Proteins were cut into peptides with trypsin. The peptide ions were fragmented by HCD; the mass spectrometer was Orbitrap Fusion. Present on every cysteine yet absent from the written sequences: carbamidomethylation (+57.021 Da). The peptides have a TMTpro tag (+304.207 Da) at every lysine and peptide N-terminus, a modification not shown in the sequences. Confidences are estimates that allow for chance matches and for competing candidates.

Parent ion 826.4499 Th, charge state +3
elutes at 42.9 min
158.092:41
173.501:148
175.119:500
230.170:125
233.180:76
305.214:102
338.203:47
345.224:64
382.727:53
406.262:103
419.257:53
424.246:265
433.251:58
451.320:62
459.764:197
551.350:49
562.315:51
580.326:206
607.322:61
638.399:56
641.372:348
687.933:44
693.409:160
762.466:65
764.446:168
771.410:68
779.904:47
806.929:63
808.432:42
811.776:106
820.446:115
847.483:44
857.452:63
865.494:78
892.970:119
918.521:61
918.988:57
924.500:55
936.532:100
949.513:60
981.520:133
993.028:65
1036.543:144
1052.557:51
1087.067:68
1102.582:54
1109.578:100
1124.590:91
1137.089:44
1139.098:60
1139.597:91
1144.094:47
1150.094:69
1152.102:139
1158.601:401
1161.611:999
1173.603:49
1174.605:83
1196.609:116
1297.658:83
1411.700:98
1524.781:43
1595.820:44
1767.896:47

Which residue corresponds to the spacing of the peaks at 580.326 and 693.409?
The spacing comes out at 113.083. That corresponds to leucine or isoleucine (L/I), residue mass 113.084.

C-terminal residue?
Arginine [R].

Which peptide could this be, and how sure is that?
TSSIATALNTSGAGGSRPAQAVR
ID confidence: 0.99

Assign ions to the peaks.
mz,ion
175.119,y1+
345.224,y3+
641.372,y6+
607.322,y13++
771.410,y16++
806.929,y17++
857.452,y18++
892.970,y19++
949.513,y20++
993.028,y21++
1036.543,y22++
406.262,b1+
580.326,b3+
693.409,b4+
764.446,b5+
865.494,b6+
936.532,b7+
918.988,b17++
1102.582,b21++
158.092,y1-NH3+
924.500,y9-NH3+
981.520,y10-NH3+
1052.557,y11-NH3+
1109.578,y12-NH3+
1196.609,y13-NH3+
1297.658,y14-NH3+
1411.700,y15-NH3+
1524.781,y16-NH3+
1595.820,y17-NH3+
1767.896,y19-NH3+
562.315,b3-H2O+
847.483,b6-H2O+
918.521,b7-H2O+
820.446,precursor-H2O+++
305.214,cleaved tag

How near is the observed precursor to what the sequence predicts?
Taking 826.4512 as the calculated m/z, the error equals -1.6 ppm.